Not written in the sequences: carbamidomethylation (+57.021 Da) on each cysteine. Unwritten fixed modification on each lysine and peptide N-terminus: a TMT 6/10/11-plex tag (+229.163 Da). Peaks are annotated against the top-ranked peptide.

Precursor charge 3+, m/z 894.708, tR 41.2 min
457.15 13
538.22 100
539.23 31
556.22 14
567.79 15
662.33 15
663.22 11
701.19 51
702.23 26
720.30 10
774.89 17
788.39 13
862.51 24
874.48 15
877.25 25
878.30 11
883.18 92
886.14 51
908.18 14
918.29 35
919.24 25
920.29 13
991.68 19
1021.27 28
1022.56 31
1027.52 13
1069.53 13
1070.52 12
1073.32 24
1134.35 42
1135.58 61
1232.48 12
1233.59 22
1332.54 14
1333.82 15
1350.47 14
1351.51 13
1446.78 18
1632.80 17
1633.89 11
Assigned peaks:
ion	m/z
y5	538.22
y5 isotope	539.23
b8++	567.79
y6	701.19
y6 isotope	702.23
y14++	774.89
b14++	883.18
b6	908.18
y8	918.29
y8 isotope	919.24
b16++	991.68
b7	1021.27
b17++ or y20-H2O++	1073.32
b8	1134.35
y12 or b10-H2O	1332.54
b10	1350.47
b10 isotope	1351.51
Putative peptide: CEDCGGLLSEGDNQGCYPLDGH (90%)
PTMs: only the fixed ones
Molecular formula: C105[13C]4H165N30[15N]O42S3
Monoisotopic mass: 2681.0995 Da
Cleavages seen: 7 of 21
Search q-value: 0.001
From protein: Lipoma-preferred partner (LPP, Q93052)
Organism: Homo sapiens
Neutral mass: 2681.102 Da
Order taken from the database: C1-G6, S9-E10, G11-Q14, G15-C16, P18-H22

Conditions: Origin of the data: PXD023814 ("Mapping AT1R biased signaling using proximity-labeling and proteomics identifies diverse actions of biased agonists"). Material from Homo sapiens was analysed. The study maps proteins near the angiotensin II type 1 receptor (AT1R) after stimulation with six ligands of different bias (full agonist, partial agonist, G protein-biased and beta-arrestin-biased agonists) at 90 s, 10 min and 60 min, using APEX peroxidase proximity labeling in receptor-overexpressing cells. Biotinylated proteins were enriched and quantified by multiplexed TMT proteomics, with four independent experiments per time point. Conditions of this sample: material: cells (streptavidin-enriched proximity-labeled proteins); genotype: doxycycline-inducible AT1R-APEX overexpression; extract: biotin-streptavidin enrichment; method: TMT multiplexed labeling, Orbitrap. Digestion protease: trypsin. The technique used to fragment the peptides was CID. Fragments were measured at unit resolution, so match them within 0.5 m/z.